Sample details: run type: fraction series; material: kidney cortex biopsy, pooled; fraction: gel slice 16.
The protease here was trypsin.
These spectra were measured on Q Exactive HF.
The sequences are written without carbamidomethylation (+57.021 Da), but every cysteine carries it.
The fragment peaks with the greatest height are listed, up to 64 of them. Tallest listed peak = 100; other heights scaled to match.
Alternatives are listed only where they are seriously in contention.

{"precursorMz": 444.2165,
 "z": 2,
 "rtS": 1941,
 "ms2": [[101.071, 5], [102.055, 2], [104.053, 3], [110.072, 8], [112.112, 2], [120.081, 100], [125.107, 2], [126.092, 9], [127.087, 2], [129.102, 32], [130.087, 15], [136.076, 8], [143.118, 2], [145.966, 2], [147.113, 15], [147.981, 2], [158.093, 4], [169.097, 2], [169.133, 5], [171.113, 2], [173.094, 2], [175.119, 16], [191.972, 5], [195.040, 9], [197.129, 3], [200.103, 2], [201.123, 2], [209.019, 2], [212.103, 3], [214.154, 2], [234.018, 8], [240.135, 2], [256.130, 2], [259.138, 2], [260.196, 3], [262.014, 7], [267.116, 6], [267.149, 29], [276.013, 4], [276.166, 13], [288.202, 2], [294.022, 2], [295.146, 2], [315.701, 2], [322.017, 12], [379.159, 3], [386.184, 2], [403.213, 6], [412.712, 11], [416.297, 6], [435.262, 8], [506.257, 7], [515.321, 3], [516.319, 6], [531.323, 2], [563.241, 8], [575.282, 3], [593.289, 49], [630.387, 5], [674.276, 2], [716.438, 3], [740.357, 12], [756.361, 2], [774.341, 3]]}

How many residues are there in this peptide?
Peptide length = 7 residues.

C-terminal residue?
Arginine (R).

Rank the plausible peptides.
FFSTETR
P(correct): 98%

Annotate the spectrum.
imm E	102.055
imm F	120.081
y1-NH3	158.093
y1	175.119
y2-NH3	259.138
a2	267.149
y2	276.166
b2	295.146
y4	506.257
y5-H2O	575.282
y5	593.289
y6	740.357